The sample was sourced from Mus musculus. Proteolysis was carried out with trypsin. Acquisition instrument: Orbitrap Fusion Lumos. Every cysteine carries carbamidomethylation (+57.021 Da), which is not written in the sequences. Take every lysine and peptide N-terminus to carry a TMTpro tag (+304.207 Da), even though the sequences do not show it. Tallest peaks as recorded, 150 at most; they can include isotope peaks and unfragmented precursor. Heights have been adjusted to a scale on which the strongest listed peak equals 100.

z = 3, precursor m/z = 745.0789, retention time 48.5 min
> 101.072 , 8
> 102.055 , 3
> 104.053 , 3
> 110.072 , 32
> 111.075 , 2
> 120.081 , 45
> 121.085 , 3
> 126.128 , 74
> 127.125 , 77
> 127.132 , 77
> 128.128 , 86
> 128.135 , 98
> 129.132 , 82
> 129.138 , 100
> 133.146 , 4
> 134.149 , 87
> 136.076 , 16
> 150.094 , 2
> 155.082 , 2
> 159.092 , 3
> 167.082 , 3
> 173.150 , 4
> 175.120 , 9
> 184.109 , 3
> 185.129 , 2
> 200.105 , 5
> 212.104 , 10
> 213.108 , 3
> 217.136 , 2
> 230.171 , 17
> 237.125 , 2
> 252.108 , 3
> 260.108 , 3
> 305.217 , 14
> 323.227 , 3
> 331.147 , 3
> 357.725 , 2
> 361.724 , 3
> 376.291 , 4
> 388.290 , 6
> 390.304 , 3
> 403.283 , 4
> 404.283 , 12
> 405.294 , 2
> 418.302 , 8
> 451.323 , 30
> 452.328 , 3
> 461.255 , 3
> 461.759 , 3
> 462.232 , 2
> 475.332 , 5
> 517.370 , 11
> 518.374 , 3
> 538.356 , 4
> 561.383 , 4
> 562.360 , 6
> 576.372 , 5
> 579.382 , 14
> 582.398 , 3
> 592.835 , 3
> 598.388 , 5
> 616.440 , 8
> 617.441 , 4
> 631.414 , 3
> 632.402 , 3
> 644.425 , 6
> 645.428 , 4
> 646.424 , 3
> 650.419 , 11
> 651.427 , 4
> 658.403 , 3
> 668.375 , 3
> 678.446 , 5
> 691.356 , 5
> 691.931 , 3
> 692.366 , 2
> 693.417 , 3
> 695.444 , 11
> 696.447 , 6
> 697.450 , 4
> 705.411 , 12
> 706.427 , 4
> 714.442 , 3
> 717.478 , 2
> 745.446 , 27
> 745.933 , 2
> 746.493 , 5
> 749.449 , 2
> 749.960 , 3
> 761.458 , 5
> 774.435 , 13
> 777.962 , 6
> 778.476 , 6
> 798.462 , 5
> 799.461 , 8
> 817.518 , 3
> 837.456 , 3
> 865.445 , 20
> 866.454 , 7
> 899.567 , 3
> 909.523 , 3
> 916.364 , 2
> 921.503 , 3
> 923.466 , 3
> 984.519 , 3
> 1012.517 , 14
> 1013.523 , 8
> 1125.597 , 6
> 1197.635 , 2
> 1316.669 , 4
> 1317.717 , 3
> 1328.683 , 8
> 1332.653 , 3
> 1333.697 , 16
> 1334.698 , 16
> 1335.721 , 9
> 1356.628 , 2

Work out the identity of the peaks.
  451.323 y1
  579.382 y2
  650.419 y3
  778.476 y4
  909.523 y5
  418.302 b1
  576.372 b3
  705.411 b4
  865.445 b5
  1012.517 b6
  1125.597 b7
  562.360 y2-NH3
  761.458 y4-NH3
  390.304 a1
  837.456 a5
  984.519 a6
  331.147 internal AQM
  101.072 Imm-Q
  102.055 Imm-E
  104.053 Imm-M
  120.081 Imm-F
  305.217 whole tag
  126.128 tag reporter
  127.125 tag reporter
  127.132 tag reporter
  128.128 tag reporter
  128.135 tag reporter
  129.132 tag reporter
  129.138 tag reporter
  133.146 tag reporter
  134.149 tag reporter
  121.085 Imm-F M+1
  452.328 y1 M+1
  651.427 y3 M+1
  866.454 b5 M+1
  1013.523 b6 M+1

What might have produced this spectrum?
LGTECFLAQMQAQK
Reliability: 0.90
Not ruled out: none

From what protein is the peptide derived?
Centromere/kinetochore protein zw10 homolog (Zw10, O54692), residues 584 to 597.